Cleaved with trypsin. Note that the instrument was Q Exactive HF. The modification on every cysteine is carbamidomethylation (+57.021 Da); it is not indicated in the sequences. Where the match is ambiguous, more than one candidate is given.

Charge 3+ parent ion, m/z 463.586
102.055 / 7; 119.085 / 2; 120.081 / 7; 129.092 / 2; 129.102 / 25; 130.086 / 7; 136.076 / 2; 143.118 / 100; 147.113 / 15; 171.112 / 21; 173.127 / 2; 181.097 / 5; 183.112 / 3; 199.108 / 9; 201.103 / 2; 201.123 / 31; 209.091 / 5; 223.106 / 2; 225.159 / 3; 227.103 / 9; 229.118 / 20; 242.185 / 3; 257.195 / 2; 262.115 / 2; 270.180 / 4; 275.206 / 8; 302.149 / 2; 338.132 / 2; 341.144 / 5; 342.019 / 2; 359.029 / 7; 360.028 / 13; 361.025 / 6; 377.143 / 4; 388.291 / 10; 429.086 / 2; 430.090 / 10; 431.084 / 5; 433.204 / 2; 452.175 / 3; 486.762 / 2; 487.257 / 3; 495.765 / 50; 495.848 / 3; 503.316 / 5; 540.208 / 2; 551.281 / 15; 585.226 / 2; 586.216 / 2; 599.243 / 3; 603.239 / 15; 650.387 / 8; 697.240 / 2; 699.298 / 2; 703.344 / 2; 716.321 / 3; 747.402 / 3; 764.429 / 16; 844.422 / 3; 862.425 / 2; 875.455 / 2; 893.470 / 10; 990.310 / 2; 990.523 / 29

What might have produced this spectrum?
GIVEPENFDIKK - 99%

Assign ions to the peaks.
143.118 is a2, 495.765 is y8 2+, 201.123 is internal VE-CO, 990.523 is y8, 129.102 is y1-H2O, 171.112 is b2, 229.118 is internal VE, 764.429 is y6, 551.281 is y9-H2O 2+, 147.113 is y1, 603.239 is internal PENFD, 388.291 is y3, 893.470 is y7, 227.103 is internal EP, 199.108 is internal EP-CO, 275.206 is y2, 650.387 is y5, 120.081 is imm F, 102.055 is imm E, 130.086 is y1-NH3, 209.091 is internal EP-H2O, 341.144 is internal PEN, 503.316 is y4, 377.143 is internal NFD, 270.180 is b3, 716.321 is internal PENFDI, 487.257 is y8-NH3 2+, 242.185 is a3, 747.402 is y6-NH3, 257.195 is y2-H2O, 486.762 is y8-H2O 2+, 262.115 is internal NF, 875.455 is y7-H2O

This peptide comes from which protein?
Beta-ketoacyl synthase (BATR1942_00930, A0ABM9SYB9), residues 27 to 38.

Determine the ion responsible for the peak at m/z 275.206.
The peak at m/z 275.206 comes from y2, that is, the last 2 residues (KK), charge 1+.

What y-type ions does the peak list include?
y1, y2, y3, y4, y5, y6, y7 and y8.